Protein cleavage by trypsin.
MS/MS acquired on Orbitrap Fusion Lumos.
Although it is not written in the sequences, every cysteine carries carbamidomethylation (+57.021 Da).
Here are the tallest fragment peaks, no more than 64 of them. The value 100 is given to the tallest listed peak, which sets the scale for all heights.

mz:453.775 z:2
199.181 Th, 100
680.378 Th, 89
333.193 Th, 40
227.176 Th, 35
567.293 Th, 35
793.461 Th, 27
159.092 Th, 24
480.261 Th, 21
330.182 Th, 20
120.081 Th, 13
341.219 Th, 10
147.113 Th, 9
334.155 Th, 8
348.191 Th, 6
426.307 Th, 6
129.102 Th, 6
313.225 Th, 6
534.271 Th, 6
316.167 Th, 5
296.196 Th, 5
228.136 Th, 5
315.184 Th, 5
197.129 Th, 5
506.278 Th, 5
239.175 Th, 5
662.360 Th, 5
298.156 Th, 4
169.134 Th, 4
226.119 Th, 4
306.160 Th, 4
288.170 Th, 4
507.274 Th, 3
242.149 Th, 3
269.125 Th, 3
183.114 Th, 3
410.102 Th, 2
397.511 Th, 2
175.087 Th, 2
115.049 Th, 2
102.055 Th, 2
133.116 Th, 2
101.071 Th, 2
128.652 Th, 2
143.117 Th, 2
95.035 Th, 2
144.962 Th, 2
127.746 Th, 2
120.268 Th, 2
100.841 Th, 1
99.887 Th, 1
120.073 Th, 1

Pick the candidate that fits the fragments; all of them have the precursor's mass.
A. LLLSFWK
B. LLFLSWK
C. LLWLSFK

A (LLLSFWK).

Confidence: near certain
Fragment annotation: {"a2": 199.181, "y5": 680.378, "y2": 333.193, "b2": 227.176, "y4": 567.293, "y6": 793.461, "immonium W": 159.092, "y3": 480.261, "internal-LSF-18": 330.182, "immonium F": 120.081, "y1": 147.113, "internal-FW": 334.155, "internal-LSF": 348.191, "y1-18": 129.102, "internal-LSFW": 534.271, "y2-17": 316.167, "y2-18": 315.184, "y5-18": 662.360, "internal-FW-28": 306.160}